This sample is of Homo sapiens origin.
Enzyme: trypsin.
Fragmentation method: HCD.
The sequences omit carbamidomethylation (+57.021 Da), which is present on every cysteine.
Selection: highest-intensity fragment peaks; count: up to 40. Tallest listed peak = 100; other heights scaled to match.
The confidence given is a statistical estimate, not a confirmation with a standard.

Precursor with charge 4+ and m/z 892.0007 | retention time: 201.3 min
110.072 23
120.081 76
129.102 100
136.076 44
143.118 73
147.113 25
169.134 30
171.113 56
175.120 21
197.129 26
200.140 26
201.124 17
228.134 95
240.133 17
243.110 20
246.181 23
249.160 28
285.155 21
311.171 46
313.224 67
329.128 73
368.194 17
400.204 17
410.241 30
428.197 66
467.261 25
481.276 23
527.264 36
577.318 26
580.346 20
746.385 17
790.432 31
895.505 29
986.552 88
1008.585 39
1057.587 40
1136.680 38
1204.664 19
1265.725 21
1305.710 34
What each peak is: 147.11 y1, 246.18 y2, 577.32 y5, 790.43 y7, 986.55 y9, 1057.59 y10, 1204.66 y11, 1305.71 y12, 171.11 b2, 228.13 b3, 129.10 y1-H2O, 481.28 b6-H2O, 580.35 b7-H2O, 143.12 a2, 200.14 a3, 169.13 VP-CO internal, 197.13 VP internal, 201.12 TV internal, 285.16 GGIG internal, 311.17 PVN internal, 410.24 PVNV internal, 120.08 imm. F
Call: IGGIGTVPVGRVETGVLK(+43.01)PGMVVTFAPVNVTTEVK (probable)
Formula: C160H270N42O47S; Bond coverage: 10 of 34; Observed mass: 3563.974 Da; Order taken from the database: I1-G2, I4-V23, P27-V28, N29-V30, T31-E33